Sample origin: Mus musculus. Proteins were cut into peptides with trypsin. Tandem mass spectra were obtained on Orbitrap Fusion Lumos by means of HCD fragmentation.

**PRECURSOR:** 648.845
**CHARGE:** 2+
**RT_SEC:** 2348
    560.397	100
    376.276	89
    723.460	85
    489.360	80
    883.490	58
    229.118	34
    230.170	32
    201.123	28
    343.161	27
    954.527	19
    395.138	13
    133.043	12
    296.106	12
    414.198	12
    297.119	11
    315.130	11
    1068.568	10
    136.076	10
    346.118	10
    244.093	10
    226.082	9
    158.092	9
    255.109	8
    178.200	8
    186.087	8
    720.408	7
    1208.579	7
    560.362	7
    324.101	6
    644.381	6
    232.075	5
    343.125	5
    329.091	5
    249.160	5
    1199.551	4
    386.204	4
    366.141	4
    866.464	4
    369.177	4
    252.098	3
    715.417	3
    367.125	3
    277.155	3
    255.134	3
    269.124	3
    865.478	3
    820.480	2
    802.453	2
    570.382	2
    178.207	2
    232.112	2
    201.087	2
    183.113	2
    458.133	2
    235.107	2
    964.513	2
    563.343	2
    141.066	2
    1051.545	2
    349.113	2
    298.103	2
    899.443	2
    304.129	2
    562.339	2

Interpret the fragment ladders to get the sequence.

With m/z 648.845 and charge 2+, the precursor has a neutral mass of 1295.675 Da.

The y series goes from the C-terminus, and its starting value is water plus a proton (19.018):
y1 376.276: +357.258 = K(+229.16)
y2 489.360: +113.084 = L/I
y3 560.397: +71.037 = A
y4 723.460: +163.063 = Y
y5 883.490: +160.030 = C(+57.02)
y6 954.527: +71.037 = A
y7 1068.568: +114.041 = N
From the last y ion to the whole peptide (MH+): 228.11 = maybe D + L/I, or E + V; order not shown

b series (read from the N-terminus; start 1.007, a proton):
b2 229.118: +228.111 = maybe D + L/I, or E + V, or M + P; order not shown
b3 343.161: +114.043 = N
b4 414.198: +71.037 = A

Partial sequence: <228.111>NAC(cam)YALK(tmt). Mass does not tell L from I, so L stands for either.

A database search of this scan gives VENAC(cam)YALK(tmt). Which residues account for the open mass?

228.111 = VE (calculated 228.111)
Its calculated mass is 1295.675 Da, and the precursor gives 1295.675.

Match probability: 99%
Marked peaks:
133.043 immonium C(cam)
136.076 immonium Y
158.092 int. NA-CO
186.087 int. NA
201.123 a2+
226.082 int. EN-H2O
229.118 b2+
230.170 whole tag
232.075 int. AC(cam)
235.107 int. YA
244.093 int. EN
296.106 int. C(cam)Y-CO
297.119 int. ENA-H2O
315.130 int. ENA
324.101 int. C(cam)Y
343.161 b3+
346.118 int. NAC(cam)
376.276 y1+
386.204 a4+
395.138 int. AC(cam)Y
414.198 b4+
489.360 y2+
560.397 y3+
723.460 y4+
866.464 y5-NH3+
883.490 y5+
954.527 y6+
1051.545 y7-NH3+
1068.568 y7+